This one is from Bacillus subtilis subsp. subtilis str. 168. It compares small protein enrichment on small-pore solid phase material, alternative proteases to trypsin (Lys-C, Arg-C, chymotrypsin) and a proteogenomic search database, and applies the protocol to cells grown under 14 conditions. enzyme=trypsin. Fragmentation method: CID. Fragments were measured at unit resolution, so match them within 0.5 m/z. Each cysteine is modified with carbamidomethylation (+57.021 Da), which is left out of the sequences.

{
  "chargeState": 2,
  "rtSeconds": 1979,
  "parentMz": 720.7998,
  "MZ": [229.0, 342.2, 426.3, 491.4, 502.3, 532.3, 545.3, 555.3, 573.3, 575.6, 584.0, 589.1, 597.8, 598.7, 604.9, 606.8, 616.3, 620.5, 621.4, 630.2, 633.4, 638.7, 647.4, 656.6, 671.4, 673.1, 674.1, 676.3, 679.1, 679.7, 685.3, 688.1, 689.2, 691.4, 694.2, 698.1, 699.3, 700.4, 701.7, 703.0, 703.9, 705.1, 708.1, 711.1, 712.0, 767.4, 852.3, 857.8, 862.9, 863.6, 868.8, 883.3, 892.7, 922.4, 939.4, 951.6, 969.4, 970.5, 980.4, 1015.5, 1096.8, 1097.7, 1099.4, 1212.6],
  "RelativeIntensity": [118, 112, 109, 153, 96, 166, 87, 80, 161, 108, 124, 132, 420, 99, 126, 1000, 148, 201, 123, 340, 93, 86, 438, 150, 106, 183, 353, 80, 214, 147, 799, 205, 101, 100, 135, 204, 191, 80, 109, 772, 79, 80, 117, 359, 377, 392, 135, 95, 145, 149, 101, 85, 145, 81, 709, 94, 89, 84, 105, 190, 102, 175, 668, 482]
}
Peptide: VEICSECHPFY (prob. 99%)
Monoisotopic mass: 1439.5850 Da | Precursor mass error: +0.1 ppm | Explained intensity: 32% | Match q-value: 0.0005 | Source protein: Large ribosomal subunit protein bL31 (rpmE, Q03223) | Residues: 33-43 | Species: Bacillus subtilis | Measured neutral mass: 1439.585 Da | Residues whose order the peaks leave open: E6-H8, P9-Y11
Fragment annotation: 229.0 is b2+ | 342.2 is b3+ | 426.3 is y3+ | 502.3 is b4+ | 545.3 is y4-H2O+ | 589.1 is b5+ | 606.8 is y9++ | 671.4 is y10++ | 712.0 is parent-H2O++ | 852.3 is y6+ | 939.4 is y7+ | 1015.5 is b8+ | 1099.4 is y8+ | 1212.6 is y9+